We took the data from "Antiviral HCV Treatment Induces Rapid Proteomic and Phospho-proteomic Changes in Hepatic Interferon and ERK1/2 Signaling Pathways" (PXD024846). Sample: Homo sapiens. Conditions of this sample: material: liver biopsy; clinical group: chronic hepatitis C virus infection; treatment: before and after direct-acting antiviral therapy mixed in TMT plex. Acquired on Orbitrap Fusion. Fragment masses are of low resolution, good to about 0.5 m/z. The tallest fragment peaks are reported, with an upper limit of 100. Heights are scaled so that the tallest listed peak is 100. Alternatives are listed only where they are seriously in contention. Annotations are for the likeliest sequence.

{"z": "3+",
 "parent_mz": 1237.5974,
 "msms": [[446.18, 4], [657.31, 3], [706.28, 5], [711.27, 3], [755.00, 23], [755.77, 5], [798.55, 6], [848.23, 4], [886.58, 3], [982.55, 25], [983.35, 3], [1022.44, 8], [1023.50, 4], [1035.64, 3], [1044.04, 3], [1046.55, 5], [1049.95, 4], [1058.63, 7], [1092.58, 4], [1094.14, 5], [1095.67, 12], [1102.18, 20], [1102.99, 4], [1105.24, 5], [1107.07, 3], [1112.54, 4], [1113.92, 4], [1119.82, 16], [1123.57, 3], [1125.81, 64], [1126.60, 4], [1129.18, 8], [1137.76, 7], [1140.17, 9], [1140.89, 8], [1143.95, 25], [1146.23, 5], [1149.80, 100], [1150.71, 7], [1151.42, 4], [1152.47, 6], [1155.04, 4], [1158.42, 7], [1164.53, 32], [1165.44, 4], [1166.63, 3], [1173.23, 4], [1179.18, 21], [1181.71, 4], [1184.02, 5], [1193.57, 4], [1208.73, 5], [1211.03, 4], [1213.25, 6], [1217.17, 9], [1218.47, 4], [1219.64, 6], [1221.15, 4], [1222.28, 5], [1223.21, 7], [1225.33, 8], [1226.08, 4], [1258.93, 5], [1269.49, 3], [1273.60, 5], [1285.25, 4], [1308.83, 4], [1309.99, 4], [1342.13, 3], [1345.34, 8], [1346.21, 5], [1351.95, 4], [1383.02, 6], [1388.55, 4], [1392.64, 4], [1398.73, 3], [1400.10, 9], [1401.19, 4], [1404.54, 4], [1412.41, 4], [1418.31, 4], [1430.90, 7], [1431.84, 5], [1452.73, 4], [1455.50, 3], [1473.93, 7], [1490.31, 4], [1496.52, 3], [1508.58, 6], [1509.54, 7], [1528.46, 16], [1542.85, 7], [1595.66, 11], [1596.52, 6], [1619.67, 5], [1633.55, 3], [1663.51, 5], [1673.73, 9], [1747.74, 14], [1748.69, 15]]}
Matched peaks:
y19++ 982.55
y14++ 755.00
b20++ 1102.18
y30-H3PO4++ 1528.46
b15 isotope 1748.69
b15 1747.74
y15 1595.66
y26++ 1345.34
b8 1022.44
y14 isotope 1509.54
y14 1508.58
y15 isotope 1596.52
b14 1619.67
y20++ 1046.55
y11 1151.42
y23-H3PO4++ 1155.04
y4 446.18
b8 isotope 1023.50
y27++ 1388.55
y7-H3PO4 711.27
Putative peptide: [TMT6plex]-SSPGLYTSPGQDSLQPTAVSPPYGGDIS[Phospho]PVSPSR
Est. probability: 80%
Other candidates: [TMT6plex]-SSPGLYTSPGQDSLQPTAVSPPYGGDISPVS[Phospho]PSR 15%
The fragments leave the site open.
Protein's organism: Homo sapiens; Measured neutral mass: 3709.770 Da